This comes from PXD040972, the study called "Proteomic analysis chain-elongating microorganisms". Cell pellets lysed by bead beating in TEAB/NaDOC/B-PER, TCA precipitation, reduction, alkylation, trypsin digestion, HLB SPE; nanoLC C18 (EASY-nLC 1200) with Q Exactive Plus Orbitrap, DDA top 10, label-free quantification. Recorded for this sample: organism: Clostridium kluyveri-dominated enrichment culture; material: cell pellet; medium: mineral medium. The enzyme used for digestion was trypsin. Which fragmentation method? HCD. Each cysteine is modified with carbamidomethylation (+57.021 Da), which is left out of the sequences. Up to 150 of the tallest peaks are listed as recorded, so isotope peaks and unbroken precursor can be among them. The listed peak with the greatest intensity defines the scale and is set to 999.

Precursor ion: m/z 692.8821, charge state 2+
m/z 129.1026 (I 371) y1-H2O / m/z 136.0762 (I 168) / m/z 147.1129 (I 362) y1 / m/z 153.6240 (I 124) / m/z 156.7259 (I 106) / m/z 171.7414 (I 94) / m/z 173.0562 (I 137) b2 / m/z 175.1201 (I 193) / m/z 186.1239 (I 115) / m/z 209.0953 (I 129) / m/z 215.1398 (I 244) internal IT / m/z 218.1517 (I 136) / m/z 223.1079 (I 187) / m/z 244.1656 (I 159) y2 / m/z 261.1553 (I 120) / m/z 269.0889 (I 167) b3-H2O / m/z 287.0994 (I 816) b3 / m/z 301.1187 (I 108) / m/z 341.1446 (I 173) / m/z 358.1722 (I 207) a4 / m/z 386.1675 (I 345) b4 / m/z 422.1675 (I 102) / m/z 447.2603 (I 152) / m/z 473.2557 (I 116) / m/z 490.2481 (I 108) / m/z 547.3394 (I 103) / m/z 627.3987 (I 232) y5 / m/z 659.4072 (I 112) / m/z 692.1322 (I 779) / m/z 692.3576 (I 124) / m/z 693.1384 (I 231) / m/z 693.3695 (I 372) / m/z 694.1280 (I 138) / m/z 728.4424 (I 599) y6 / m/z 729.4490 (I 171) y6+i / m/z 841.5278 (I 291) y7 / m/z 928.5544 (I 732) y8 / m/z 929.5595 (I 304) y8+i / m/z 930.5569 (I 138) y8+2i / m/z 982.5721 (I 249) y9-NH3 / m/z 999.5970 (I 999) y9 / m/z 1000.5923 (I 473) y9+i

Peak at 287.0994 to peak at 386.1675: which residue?
Observed difference: 99.0681. Matching residue: valine (V). Residue mass: 99.0684.

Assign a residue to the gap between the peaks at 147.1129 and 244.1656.
Measured gap 97.0527 versus residue mass 97.0528: a match to proline (P).

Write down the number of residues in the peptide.
Number of residues: 13.

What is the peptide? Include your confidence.
DGNVASITLNRPK [99%]

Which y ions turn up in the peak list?
y1, y2, y5, y6, y7, y8 and y9.

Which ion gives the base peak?
You are looking at y9 at m/z 999.5970, which corresponds to the last 9 residues (ASITLNRPK), charge 1+.